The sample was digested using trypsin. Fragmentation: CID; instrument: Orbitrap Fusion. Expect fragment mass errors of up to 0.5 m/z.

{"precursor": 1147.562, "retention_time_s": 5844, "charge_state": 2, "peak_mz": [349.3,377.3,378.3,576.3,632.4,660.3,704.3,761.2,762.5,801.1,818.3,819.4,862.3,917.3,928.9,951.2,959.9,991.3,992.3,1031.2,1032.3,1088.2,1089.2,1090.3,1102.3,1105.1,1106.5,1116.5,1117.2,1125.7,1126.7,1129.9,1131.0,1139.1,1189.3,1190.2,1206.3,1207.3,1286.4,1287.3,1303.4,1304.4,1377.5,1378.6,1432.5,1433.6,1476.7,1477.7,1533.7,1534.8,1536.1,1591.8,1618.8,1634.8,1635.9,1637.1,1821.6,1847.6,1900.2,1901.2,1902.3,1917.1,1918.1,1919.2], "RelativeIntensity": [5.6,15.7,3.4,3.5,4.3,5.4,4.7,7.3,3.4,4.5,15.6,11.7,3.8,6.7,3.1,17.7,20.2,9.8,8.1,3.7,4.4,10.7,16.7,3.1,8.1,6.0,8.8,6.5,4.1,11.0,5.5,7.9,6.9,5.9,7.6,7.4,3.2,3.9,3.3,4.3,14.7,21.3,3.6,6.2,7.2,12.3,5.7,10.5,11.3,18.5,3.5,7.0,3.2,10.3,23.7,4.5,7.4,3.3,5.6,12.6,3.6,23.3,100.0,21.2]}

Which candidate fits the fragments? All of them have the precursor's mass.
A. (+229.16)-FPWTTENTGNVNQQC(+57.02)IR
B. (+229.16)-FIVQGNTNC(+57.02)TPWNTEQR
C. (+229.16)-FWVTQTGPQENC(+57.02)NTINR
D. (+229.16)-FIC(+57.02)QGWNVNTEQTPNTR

A ((+229.16)-FPWTTENTGNVNQQC(+57.02)IR).

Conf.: 0.99
Assignments:
349.3,a1
377.3,b1
378.3,b1 M+1
576.3,y4
632.4,a3
660.3,b3
704.3,y5
761.2,b4
818.3,y6
862.3,b5
917.3,y7
959.9,y16(2+)
991.3,b6
1088.2,y9 or b7-NH3
1303.4,y11
1377.5,b10
1432.5,y12
1476.7,b11
1533.7,y13
1634.8,y14
1918.1,y16
1919.2,y16 M+1